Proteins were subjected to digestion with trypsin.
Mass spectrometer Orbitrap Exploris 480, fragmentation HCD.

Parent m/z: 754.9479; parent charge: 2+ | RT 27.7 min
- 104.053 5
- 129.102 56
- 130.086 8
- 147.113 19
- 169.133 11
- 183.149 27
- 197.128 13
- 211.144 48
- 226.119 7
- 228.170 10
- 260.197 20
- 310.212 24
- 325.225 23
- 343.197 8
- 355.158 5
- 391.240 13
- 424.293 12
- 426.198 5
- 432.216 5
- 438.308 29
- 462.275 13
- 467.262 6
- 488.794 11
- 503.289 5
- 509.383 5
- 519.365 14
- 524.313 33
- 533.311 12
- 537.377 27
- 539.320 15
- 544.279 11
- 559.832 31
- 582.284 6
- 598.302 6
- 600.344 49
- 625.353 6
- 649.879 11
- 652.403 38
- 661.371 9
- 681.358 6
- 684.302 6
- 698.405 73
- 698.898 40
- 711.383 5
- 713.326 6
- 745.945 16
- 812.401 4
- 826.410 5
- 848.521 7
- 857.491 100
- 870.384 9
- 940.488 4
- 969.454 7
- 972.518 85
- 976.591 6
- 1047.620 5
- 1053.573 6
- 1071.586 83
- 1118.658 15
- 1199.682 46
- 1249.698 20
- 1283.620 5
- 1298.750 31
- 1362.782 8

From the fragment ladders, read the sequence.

Precursor (2+) at m/z 754.9479: neutral mass 1507.881 Da.

The y ladder begins at 19.018 (water plus a proton) and is read from the C-terminus:
y1 147.113: +128.095 = K
y2 260.197: +113.084 = L/I
y3 391.240: +131.043 = M
y4 462.275: +71.035 = A
y5 533.311: +71.036 = A
y6 661.371: +128.060 = Q
y8 857.491: +196.120 = a gap consistent with P + V
y9 972.518: +115.027 = D
y10 1071.586: +99.068 = V
y11 1199.682: +128.096 = K
y12 1298.750: +99.068 = V
Intact peptide (MH+) less the final y ion: 210.14 = a gap consistent with L/I + P

From the N-terminus, the b series, with one proton (1.007) as its origin:
b2 211.144: +210.137 = a gap consistent with L/I + P
b3 310.212: +99.068 = V
b4 438.308: +128.096 = K
b5 537.377: +99.069 = V
b6 652.403: +115.026 = D
b8 848.521: +196.118 = a gap consistent with P + V
b9 976.591: +128.070 = Q
b10 1047.620: +71.029 = A
b11 1118.658: +71.038 = A
b12 1249.698: +131.040 = M
b13 1362.782: +113.084 = L/I
Gap from the last b ion to MH+ - H2O: 128.10 = K

The steps fix <gap 210.137>VKVD<gap 196.118>QAAMLK, where a mass stands for residues that they leave open. L is written for L/I.

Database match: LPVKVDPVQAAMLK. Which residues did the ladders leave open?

- LP: calculated 210.137, observed 210.137
- PV: calculated 196.121, observed 196.118
Calculated mass 1507.880 Da; observed 1507.881 Da.

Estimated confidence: almost certain
Explained peaks: imm M at 104.053, y_1-18 at 129.102, y_1-17 at 130.086, y_1 at 147.113, internal-PV-28 at 169.133, a_2 at 183.149, internal-PV at 197.128, b_2 at 211.144, internal-VK at 228.170, y_2 at 260.197, b_3 at 310.212, internal-PVK at 325.225, internal-KVD at 343.197, y_3 at 391.240, internal-PVKV at 424.293, b_4 at 438.308, y_4 at 462.275, internal-PVQAA at 467.262, b_9^2+ at 488.794, a_5 at 509.383, b_5-18 at 519.365, b_10^2+ at 524.313, y_5 at 533.311, b_5 at 537.377, internal-PVKVD at 539.320, b_11^2+ at 559.832, internal-PVQAAM at 598.302, y_11^2+ at 600.344, b_12^2+ at 625.353, y_12^2+ at 649.879, b_6 at 652.403, y_6 at 661.371, y_13^2+ at 698.405, precursor-18^2+ at 745.945, b_8 at 848.521, y_8 at 857.491, y_9 at 972.518, b_9 at 976.591, b_10 at 1047.620, y_10-18 at 1053.573, y_10 at 1071.586, b_11 at 1118.658, y_11 at 1199.682, b_12 at 1249.698, y_12 at 1298.750, b_13 at 1362.782